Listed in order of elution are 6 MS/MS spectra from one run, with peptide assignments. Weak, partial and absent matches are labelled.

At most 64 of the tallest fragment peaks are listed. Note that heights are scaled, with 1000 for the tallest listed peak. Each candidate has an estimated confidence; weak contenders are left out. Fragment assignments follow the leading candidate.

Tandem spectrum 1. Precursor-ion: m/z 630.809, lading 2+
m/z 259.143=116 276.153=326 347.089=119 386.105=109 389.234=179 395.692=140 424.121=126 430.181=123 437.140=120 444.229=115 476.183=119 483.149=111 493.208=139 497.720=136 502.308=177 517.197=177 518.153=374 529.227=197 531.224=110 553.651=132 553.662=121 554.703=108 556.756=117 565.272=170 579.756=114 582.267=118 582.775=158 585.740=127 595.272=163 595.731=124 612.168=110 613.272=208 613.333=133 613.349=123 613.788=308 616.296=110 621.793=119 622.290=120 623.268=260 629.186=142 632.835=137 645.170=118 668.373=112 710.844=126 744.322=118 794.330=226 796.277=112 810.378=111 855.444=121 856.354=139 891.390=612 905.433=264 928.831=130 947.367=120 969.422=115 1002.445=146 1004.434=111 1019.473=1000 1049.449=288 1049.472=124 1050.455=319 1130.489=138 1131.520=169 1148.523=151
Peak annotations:
276.15: y2 +EK
389.23: y3 +L
905.43: y7
1019.47: y8 +N
613.35: y5-H2O
1002.45: y8-NH3
565.27: y9-H2O^2
Potential peptides:
* LQNC[Carbamidomethyl]NELLEK (prob. 0.90)
Matched intensity: 20% | Backbone bonds with an ion: 4 of 9 | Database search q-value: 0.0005

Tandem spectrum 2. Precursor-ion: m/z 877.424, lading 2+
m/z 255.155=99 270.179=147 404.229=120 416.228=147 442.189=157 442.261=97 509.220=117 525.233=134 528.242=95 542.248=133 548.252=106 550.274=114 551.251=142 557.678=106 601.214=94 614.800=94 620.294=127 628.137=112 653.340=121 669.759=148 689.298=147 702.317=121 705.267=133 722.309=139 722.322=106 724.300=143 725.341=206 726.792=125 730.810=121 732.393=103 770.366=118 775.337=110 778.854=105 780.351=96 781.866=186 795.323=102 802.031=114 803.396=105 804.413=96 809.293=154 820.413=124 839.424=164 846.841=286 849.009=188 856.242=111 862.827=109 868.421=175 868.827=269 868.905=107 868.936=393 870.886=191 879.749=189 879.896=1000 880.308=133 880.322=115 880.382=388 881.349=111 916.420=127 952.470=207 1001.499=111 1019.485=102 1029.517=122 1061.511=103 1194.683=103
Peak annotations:
725.34: y6
952.47: y8 +NL
689.30: b6
916.42: b8 +LN
1029.52: b9 +L
620.29: y5-H2O
820.41: y7-H2O
542.25: b5-H2O
550.27: b10-NH3^2
868.42: parent-H2O^2
868.91: parent-NH3^2
Potential peptides:
* SKDTQELNLSETFNK (prob. 0.90)
Matched intensity: 16% | Backbone bonds with an ion: 4 of 14 | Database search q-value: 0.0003

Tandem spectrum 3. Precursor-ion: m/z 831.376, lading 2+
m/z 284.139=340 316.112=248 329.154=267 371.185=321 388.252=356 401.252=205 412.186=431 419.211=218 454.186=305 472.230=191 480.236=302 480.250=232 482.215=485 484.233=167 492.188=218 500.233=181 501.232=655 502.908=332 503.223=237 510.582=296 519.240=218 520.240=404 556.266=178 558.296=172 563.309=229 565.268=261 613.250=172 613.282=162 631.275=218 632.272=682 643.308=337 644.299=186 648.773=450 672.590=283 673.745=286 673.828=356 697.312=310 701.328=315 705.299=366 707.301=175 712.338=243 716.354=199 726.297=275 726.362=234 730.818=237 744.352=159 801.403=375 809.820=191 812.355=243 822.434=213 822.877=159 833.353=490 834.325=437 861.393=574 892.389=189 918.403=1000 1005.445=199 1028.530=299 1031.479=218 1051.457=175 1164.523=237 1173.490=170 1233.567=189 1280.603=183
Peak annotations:
519.24: y4
705.30: y6 +GE
861.39: y8 +GV
918.40: y9 +G
1031.48: y10 +L
1233.57: y12 +AM
673.83: y13^2 +I
316.11: b3 +EGE
500.23: b5 +IA
631.28: b6 +M
744.35: b7 +L
501.23: y4-H2O
482.22: b5-H2O
613.25: b6-H2O
822.88: parent-NH3^2
Potential peptides:
* EGEIAMLGGVGEENEK (prob. 0.99)
Matched intensity: 28% | Backbone bonds with an ion: 8 of 15 | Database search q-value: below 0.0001

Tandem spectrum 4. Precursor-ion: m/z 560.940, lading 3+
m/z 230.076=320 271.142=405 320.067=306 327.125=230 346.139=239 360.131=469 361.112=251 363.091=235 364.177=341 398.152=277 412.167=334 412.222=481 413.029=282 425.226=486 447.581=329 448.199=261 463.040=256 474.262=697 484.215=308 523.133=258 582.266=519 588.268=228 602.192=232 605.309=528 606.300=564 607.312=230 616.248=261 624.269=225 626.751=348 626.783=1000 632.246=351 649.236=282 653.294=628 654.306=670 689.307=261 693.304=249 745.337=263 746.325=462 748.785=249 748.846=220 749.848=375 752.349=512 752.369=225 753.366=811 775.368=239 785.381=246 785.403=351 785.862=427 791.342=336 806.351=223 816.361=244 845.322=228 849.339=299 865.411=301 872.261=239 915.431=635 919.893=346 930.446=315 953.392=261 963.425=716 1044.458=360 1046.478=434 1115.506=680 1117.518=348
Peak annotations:
474.26: y4
752.37: y6 +FM
915.43: y7 +Y
1115.51: y9 +AE
626.78: y10^2 +H
748.85: y12^2 +LM
Potential peptides:
* LALMHAEYFMNNVK (prob. 0.99)
Matched intensity: 15% | Backbone bonds with an ion: 6 of 13 | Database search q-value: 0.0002

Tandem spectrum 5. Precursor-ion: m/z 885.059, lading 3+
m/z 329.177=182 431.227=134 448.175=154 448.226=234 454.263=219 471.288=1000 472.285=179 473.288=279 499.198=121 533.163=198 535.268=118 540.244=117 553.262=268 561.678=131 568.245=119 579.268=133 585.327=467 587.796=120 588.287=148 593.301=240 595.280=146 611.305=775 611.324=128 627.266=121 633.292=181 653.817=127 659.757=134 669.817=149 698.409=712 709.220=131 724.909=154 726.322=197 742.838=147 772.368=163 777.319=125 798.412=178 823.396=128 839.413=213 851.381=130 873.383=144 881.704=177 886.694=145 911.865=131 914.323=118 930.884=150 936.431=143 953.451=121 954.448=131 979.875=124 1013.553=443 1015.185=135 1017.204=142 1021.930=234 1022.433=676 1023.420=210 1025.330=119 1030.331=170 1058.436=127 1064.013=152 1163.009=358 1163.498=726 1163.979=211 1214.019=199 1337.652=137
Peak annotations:
471.29: y4
585.33: y5 +N
698.41: y6 +L
1013.55: y9 +SDL
1021.93: y17^2
1163.01: y20^2 +PNA
329.18: b3 +NLT
611.32: b6 +PNA
953.45: b9 +PNM
454.26: y4-NH3
593.30: b6-H2O
936.43: b9-NH3
954.45: b9 iso1
Potential peptides:
* NLTPNAPNMC[Carbamidomethyl]GM[Oxidation]YC[Carbamidomethyl]SDLLNPNLK (prob. 0.80)
* NLTPNAPNM[Oxidation]C[Carbamidomethyl]GMYC[Carbamidomethyl]SDLLNPNLK (prob. 0.10)
Localization is not certain.

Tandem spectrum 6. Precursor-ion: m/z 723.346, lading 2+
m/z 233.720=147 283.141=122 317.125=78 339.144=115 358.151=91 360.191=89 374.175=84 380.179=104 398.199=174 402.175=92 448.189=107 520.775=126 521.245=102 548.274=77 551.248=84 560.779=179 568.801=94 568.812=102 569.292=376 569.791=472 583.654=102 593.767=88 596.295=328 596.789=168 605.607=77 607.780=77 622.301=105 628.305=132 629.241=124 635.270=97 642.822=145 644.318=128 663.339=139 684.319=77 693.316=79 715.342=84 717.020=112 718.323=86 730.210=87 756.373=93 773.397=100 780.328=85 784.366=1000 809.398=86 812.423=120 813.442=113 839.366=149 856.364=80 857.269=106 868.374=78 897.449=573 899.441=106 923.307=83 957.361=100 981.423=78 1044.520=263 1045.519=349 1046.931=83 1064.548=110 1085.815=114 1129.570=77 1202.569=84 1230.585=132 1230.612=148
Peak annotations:
360.19: y3 +GQR
784.37: y6 +YNF
897.45: y7 +L
1044.52: y8 +F
1230.61: y9 +W
402.18: b3 +NTW
644.32: b5-H2O
374.18: a3
Potential peptides:
* NTWFLYNFGQR (prob. 0.90)
Matched intensity: 25% | Backbone bonds with an ion: 5 of 10 | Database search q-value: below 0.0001

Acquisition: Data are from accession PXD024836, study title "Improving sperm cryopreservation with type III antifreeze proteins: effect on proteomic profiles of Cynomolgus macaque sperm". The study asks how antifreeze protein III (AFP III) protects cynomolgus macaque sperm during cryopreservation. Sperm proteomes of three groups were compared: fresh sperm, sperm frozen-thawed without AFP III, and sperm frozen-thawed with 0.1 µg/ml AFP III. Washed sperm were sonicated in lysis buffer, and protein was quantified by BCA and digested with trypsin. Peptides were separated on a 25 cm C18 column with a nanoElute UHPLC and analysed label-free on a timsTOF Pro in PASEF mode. Conditions of this sample: organism: Macaca fascicularis; material: sperm. Digestion protease: trypsin. Measurements were performed with timsTOF Pro as the instrument.